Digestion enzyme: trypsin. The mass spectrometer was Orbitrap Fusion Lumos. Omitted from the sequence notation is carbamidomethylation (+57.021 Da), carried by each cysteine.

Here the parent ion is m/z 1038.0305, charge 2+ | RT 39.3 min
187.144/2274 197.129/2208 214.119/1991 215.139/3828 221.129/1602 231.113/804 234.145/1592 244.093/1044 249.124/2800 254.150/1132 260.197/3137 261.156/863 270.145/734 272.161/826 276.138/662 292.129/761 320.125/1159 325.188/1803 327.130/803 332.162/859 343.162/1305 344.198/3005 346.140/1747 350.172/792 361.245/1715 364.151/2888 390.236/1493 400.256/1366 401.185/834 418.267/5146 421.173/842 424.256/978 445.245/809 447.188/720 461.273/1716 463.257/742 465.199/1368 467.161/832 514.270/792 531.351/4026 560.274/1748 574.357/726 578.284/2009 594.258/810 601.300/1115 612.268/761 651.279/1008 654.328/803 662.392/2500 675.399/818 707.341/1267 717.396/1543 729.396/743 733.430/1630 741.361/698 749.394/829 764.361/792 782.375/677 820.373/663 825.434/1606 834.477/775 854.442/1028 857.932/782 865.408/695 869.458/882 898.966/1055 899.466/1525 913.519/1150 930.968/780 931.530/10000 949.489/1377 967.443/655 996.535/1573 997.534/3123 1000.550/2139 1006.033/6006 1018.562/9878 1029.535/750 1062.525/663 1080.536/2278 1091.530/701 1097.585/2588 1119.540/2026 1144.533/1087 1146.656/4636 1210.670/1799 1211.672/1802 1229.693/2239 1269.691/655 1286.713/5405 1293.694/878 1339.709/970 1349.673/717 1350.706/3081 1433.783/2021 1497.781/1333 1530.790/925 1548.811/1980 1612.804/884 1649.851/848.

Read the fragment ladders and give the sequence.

The precursor, m/z 1038.0305 with charge state 2+, has neutral mass 2074.046 Da.

Starting from water plus a proton (19.018), the y series reads from the C-terminus:
y2 260.197: +241.179 = maybe K + L/I; order not shown
y3 361.245: +101.048 = T
y4 418.267: +57.022 = G
y5 531.351: +113.084 = L/I
y6 662.392: +131.041 = M
y7 733.430: +71.038 = A
y8 834.477: +101.047 = T
y9 931.530: +97.053 = P
y10 1018.562: +87.032 = S
y11 1146.656: +128.094 = K
y12 1293.694: +147.038 = M(+15.99)
y13 1350.706: +57.012 = G
y14 1497.781: +147.075 = F
y15 1612.804: +115.023 = D
Interval from the last y ion to the full peptide (MH+): 462.25 = residues left unassigned

b ions: N-terminus first, starting mass one proton (1.007):
b2 215.139: +214.132 = maybe L/I + T; order not shown
b4 463.257: +248.118 = maybe F + T; order not shown
b5 578.284: +115.027 = D
b7 782.375: +204.091 = maybe F + G; order not shown
b ion 1144.533: +362.158 = residues left unassigned

Result: <gap 214.132><gap 248.118>DFGM(ox)KSPTAMLGT<gap 241.179>, incomplete where a mass is shown. Read L as L or I.

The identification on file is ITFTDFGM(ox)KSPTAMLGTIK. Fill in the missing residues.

IT accounts for the 214.132 gap (calc. 214.132).
FT accounts for the 248.118 gap (calc. 248.116).
IK accounts for the 241.179 gap (calc. 241.179).
The peptide's calculated mass is 2074.048 Da.

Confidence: 99%
Assignments: 260.197 = y2; 361.245 = y3; 418.267 = y4; 531.351 = y5; 662.392 = y6; 733.430 = y7; 834.477 = y8; 931.530 = y9; 1018.562 = y10; 1146.656 = y11; 1293.694 = y12; 1350.706 = y13; 1497.781 = y14; 749.394 = y14++; 1612.804 = y15; 930.968 = y17++; 215.139 = b2; 463.257 = b4; 578.284 = b5; 782.375 = b7; 1144.533 = b10; 707.341 = b13++; 400.256 = y4-H2O; 913.519 = y9-H2O; 1000.550 = y10-H2O; 1229.693 = y12-CH4SO; 1286.713 = y13-CH4SO; 1433.783 = y14-CH4SO; 717.396 = y14-CH4SO++; 1548.811 = y15-CH4SO; 1649.851 = y16-CH4SO; 898.966 = y17-CH4SO++; 197.129 = b2-H2O; 344.198 = b3-H2O; 445.245 = b4-H2O; 560.274 = b5-H2O; 764.361 = b7-H2O; 865.408 = b8-CH4SO; 1080.536 = b10-CH4SO; 1349.673 = b13-CH4SO; 187.144 = a2; 1006.033 = p-CH4SO++; 221.129 = int(TF-CO); 231.113 = int(TF-H2O); 249.124 = int(TF); 254.150 = int(LGT-H2O); 270.145 = int(PTA); 272.161 = int(LGT); 276.138 = int(M(ox)K); 320.125 = int(DFG); 332.162 = int(TFT-H2O); 346.140 = int(FTD-H2O); 350.172 = int(TFT); 364.151 = int(FTD); 401.185 = int(PTAM); 421.173 = int(TDFG); 465.199 = int(TFTD); 467.161 = int(DFGM(ox)); 514.270 = int(PTAML); 899.466 = y17-CH4SO++ iso1